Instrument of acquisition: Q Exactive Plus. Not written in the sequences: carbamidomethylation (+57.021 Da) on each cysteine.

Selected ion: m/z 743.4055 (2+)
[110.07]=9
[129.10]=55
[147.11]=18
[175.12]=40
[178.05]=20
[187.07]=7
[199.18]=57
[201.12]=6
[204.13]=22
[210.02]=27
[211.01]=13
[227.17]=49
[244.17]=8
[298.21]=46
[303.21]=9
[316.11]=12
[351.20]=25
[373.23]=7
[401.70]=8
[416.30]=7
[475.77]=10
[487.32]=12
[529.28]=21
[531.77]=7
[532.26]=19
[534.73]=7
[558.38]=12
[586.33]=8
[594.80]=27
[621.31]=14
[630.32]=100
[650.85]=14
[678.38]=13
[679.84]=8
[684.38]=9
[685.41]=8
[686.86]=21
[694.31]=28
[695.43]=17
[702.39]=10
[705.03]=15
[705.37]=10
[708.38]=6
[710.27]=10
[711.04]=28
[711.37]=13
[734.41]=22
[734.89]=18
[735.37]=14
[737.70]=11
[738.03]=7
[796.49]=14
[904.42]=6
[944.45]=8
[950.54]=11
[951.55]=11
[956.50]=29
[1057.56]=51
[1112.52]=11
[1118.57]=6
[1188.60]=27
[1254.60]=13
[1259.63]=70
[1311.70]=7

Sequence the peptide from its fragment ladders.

The 2+ precursor at m/z 743.4055 corresponds to a neutral mass of 1484.796 Da.

Starting from water plus a proton (19.018), the y series reads from the C-terminus:
y1 175.12: +156.10 = R
y2 303.21: +128.09 = K
y3 416.30: +113.09 = L/I
y5 558.38: +142.08 = a mass that would fit A + A
y6 695.43: +137.05 = H
y7 796.49: +101.06 = T
y8 956.50: +160.01 = C(+57.02)
y9 1057.56: +101.06 = T
y10 1188.60: +131.04 = M
y11 1259.63: +71.03 = A
Last y ion to whole peptide (MH+): 226.17 = a mass that would fit L/I + L/I

Reading from the N-terminal end, the b series starts at a proton (1.007):
b2 227.17: +226.16 = a mass that would fit L/I + L/I
b3 298.21: +71.04 = A
b? 1311.70: +1013.49 = a gap of unknown composition
Remaining mass between the last b ion and MH+ - H2O: 156.09 = R

These singly charged ions give only part of the sequence: [gap 226.16]AMTCTH[gap 142.08]LKR. Each L may be isoleucine.

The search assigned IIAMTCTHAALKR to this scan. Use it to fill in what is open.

226.16 = II (calculated 226.168)
142.08 = AA (calculated 142.074)
Whole peptide: calculated 1484.796 Da, measured 1484.796.

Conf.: 99%
Labelled peaks: 630.32 y11 2+, 1259.63 y11, 199.18 a2, 1057.56 y9, 227.17 b2, 298.21 b3, 175.12 y1, 956.50 y8, 594.80 y10 2+, 1188.60 y10, 686.86 y12 2+, 529.28 y9 2+, 734.89 precursor-NH3 2+, 695.43 y6, 621.31 y11-H2O 2+, 796.49 y7, 558.38 y5, 110.07 imm H, 303.21 y2, 1311.70 b12, 416.30 y3